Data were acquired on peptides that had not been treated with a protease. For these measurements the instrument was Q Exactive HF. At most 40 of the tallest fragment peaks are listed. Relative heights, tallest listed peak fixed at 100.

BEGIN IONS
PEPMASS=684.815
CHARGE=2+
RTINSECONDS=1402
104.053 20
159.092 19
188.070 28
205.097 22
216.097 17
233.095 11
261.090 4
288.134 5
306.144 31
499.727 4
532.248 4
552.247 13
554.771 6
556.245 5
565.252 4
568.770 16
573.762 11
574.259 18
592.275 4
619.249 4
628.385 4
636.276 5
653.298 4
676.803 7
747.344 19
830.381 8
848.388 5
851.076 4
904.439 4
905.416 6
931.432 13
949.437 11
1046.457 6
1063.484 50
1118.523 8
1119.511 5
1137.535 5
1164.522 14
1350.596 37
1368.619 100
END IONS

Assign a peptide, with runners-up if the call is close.
1. MEDRSKTTNTW (99%)

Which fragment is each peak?
- M immonium, 104.053
- W immonium, 159.092
- y1, 205.097
- TN internal, 216.097
- a2, 233.095
- b2, 261.090
- y2-18, 288.134
- y2, 306.144
- b9^2, 532.248
- y9^2, 554.771
- b10-18^2, 573.762
- b10-17^2, 574.259
- b5, 619.249
- b6, 747.344
- b7-18, 830.381
- b7, 848.388
- b8-18, 931.432
- b8, 949.437
- b9-17, 1046.457
- b9, 1063.484
- b10, 1164.522
- precursor, 1368.619

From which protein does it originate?
Fas apoptotic inhibitory molecule 1 (FAIM, Q9NVQ4), residues 90 to 100.